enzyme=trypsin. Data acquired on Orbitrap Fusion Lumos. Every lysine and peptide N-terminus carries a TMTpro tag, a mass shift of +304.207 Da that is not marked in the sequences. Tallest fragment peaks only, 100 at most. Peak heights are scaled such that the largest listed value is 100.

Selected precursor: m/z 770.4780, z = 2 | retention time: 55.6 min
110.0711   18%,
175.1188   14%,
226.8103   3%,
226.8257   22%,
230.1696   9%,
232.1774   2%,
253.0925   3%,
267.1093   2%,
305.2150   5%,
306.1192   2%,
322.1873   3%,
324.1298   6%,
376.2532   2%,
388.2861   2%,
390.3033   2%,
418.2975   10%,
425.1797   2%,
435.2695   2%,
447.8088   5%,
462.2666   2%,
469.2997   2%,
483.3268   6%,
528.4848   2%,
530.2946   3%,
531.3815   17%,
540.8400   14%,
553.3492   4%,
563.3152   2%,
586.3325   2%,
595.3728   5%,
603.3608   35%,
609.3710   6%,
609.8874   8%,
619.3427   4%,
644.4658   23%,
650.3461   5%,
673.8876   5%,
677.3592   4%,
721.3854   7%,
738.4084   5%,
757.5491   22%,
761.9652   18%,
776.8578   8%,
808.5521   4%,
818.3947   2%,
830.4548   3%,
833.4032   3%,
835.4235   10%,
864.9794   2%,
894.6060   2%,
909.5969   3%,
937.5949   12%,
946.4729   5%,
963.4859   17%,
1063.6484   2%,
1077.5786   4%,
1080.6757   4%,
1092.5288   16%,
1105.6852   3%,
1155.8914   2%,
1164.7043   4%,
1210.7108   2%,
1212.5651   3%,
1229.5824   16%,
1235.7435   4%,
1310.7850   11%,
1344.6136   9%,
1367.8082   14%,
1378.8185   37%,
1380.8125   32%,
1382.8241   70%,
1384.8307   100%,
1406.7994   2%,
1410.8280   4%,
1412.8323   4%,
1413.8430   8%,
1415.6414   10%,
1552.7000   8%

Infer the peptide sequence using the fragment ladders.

With m/z 770.4780 and charge 2+, the precursor has a neutral mass of 1538.941 Da.

The y ions, taken from the C-terminus, build up from water plus a proton (19.018):
y1 175.1188: +156.1010 = R
y2 322.1873: +147.0685 = F
y3 435.2695: +113.0822 = L/I
y5 603.3608: +168.0913 = a gap (could be A + P, in either order)
y7 1164.7043: +561.3435 = a gap (could be E + K(+304.21), in either order)
Whole peptide (MH+) minus the last y ion: 375.24 = A with the terminal +304.21

From the N-terminus, the b series, with one proton (1.007) as its origin:
b1 376.2532: +375.2459 = A with the terminal +304.21
b2 808.5521: +432.2989 = K(+304.21)
b3 937.5949: +129.0428 = E
b5 1105.6852: +168.0903 = a gap (could be A + P, in either order)
Last b -> MH+ - H2O (whole peptide): 416.25 = a gap that this step does not resolve

Combined: AKE[168.0903]LFR. These steps give only the mass of each gap. Any L could be I.

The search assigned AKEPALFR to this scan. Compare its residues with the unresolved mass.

Gap 168.0903 -> PA (168.090)
Whole peptide: calculated 1538.943 Da, measured 1538.941.

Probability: 0.99
Peak labels:
175.1188  y1
322.1873  y2
435.2695  y3
603.3608  y5
1164.7043  y7
376.2532  b1
808.5521  b2
937.5949  b3
1105.6852  b5
553.3492  b5(2+)
609.8874  b6(2+)
586.3325  y5-NH3
909.5969  a3
761.9652  prec-NH3(2+)
305.2150  tag ion
Another precursor seems to contribute: ILILHADHEQNASTSTVR (3+, m/z 770.42): y4 462.2666, b2 531.3815, y5 563.3152, b3 644.4658, y6 650.3461, y7 721.3854, b4 757.5491, y8 835.4235, b5 894.6060, y9 963.4859, b7 1080.6757, y10 1092.5288, y11 1229.5824, y12 1344.6136, y13 1415.6414, y14 1552.7000